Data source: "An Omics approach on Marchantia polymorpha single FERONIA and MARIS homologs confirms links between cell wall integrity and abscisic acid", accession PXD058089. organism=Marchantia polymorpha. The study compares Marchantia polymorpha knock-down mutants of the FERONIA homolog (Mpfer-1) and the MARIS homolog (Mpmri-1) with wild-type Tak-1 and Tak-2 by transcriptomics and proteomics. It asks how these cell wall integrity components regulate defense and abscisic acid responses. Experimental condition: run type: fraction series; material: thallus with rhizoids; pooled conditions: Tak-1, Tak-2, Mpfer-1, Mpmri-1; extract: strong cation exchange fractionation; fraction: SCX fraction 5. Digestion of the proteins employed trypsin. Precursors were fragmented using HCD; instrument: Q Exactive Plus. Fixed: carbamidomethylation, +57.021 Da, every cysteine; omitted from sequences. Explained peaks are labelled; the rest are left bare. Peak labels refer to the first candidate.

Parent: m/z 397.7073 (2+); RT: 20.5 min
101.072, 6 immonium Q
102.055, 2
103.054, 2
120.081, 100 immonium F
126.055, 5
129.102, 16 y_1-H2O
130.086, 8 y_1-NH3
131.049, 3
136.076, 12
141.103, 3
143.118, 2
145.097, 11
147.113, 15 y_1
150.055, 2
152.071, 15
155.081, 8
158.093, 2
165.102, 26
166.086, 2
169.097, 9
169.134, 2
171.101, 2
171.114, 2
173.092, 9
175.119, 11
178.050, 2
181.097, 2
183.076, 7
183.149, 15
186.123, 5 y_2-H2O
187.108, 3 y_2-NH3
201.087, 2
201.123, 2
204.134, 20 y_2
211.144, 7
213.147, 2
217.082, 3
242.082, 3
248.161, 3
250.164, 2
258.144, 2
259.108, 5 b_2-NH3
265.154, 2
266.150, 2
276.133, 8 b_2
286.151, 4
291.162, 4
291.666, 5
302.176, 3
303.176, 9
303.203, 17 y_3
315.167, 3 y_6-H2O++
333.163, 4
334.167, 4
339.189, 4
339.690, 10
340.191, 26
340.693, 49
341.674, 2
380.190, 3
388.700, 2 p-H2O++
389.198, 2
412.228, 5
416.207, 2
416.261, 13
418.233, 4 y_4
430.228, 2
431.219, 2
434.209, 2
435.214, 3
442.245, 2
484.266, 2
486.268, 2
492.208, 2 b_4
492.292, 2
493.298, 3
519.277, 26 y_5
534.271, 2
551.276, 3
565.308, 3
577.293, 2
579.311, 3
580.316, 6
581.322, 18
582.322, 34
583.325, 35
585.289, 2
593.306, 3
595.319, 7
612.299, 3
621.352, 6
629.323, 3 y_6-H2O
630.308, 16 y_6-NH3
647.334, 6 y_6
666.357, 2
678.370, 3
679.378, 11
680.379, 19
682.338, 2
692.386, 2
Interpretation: FQTDVGK
Confidence: almost certain, 99%
Chemical formula: C35H55N9O12 | Error: +3.8 ppm | Matched intensity: 34% | Backbone bonds with an ion: 6 of 6 | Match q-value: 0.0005 | Measured neutral mass: 793.400 Da